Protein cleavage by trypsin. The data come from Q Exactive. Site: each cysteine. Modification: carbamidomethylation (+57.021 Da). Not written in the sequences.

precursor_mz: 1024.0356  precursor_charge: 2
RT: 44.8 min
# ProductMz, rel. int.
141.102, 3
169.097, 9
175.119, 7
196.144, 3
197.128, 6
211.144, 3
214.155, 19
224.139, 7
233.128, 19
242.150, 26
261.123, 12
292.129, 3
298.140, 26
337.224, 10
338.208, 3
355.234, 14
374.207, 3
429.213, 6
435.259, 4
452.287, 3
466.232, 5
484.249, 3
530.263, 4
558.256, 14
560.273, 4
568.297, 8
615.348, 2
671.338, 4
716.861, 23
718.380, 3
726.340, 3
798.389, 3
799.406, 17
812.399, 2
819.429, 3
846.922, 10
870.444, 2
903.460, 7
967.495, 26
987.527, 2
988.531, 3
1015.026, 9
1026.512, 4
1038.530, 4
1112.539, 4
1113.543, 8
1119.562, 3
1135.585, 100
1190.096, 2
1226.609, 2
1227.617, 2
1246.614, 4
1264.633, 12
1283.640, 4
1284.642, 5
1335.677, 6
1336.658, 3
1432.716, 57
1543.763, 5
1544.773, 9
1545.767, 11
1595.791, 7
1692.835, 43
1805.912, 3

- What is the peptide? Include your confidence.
  QILPYPAEPAPAPAAGAQER
Estimated confidence: very high
Alternative assignments: none found

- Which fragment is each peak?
  y1	175.119
y5	560.273
y8	799.406
y9	870.444
y10	967.495
y10²⁺	484.249
y11	1038.530
y12	1135.585
y12²⁺	568.297
y13	1264.633
y14	1335.677
y15	1432.716
y15²⁺	716.861
y16	1595.791
y16²⁺	798.389
y17	1692.835
y17²⁺	846.922
y18	1805.912
y18²⁺	903.460
b2	242.150
b3	355.234
b4	452.287
b5	615.348
y13-H2O	1246.614
b2-H2O	224.139
b3-H2O	337.224
b3-NH3	338.208
b4-NH3	435.259
a2	214.155
precursor-H2O²⁺	1015.026
int PA-CO	141.102
int PA	169.097
int LP	211.144
int PY-CO	233.128
int PY	261.123
int PAE	298.140
int LPY	374.207
int PYPA	429.213
int PAEPA	466.232
int PYPAE	558.256

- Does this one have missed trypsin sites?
  There are none.